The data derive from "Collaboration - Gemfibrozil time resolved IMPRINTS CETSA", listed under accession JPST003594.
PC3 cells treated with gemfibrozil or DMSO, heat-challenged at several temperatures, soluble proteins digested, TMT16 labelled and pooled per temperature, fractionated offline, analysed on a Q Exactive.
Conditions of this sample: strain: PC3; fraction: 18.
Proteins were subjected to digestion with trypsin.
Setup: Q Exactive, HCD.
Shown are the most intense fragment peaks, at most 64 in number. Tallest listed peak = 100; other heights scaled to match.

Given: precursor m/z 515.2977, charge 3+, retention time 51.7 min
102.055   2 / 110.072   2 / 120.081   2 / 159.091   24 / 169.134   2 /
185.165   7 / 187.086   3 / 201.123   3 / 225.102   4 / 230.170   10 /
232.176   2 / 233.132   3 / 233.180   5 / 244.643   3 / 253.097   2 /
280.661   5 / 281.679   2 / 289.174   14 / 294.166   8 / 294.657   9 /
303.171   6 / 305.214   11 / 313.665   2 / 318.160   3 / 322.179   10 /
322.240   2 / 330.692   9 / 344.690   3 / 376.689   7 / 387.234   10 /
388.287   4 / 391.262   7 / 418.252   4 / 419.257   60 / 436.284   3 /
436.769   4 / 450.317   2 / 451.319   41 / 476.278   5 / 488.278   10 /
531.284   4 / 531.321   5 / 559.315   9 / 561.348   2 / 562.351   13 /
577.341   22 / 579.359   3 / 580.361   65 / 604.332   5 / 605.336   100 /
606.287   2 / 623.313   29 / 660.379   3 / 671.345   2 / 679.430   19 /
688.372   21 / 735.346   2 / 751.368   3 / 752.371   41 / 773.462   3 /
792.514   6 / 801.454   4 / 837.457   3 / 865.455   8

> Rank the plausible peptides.
#1 (tmtpro)-NWM(ox)LVEK(tmtpro) (99%)

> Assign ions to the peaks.
102.055 -> imm. E, 159.091 -> imm. W, 281.679 -> y2-H2O++, 305.214 -> tag ion, 391.262 -> a1+, 419.257 -> b1+, 451.319 -> y1+, 562.351 -> y2-H2O+, 577.341 -> a2+, 580.361 -> y2+, 605.336 -> b2+, 679.430 -> y3+, 688.372 -> b3-CH4SO+, 735.346 -> b3-NH3+, 752.371 -> b3+, 792.514 -> y4+, 801.454 -> b4-CH4SO+, 837.457 -> a4+, 865.455 -> b4+

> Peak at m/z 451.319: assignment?
The peak at m/z 451.319 is assigned to y1+, which represents the last residue (K), charge 1+.

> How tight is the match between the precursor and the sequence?
-0.8 ppm, based on a calculated m/z of 515.2981.